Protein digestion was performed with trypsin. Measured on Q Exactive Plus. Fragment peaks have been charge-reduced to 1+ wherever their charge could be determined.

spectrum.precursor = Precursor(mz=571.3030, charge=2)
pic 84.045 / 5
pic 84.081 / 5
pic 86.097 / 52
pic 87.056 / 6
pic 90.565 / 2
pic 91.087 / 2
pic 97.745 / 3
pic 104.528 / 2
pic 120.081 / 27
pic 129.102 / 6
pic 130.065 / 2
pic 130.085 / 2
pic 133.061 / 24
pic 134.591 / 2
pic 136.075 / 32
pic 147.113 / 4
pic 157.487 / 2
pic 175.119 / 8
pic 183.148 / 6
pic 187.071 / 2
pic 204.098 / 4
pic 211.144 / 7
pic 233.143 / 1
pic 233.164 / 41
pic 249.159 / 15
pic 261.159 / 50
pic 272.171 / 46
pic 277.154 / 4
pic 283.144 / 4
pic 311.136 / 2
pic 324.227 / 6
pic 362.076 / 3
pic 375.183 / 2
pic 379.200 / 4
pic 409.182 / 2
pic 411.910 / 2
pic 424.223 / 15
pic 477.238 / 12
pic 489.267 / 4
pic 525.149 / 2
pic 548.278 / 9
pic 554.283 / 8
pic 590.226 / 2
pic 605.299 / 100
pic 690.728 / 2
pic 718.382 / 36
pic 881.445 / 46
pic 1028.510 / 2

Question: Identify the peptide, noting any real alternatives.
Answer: LFYIGAGTSGR [near certain]

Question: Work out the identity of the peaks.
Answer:
* 86.097 = imm. L/I
* 120.081 = imm. F
* 136.075 = imm. Y
* 175.119 = y1
* 233.164 = a2
* 249.159 = int. YI-CO
* 261.159 = b2
* 277.154 = int. YI
* 283.144 = int. FY-CO
* 311.136 = int. FY
* 424.223 = b3
* 477.238 = y5
* 548.278 = y6
* 605.299 = y7
* 718.382 = y8
* 881.445 = y9
* 1028.510 = y10

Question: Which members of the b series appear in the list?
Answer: b2 and b3.

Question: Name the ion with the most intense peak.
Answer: The m/z 605.299 peak is y7, meaning the last 7 residues (GAGTSGR), charge 1+.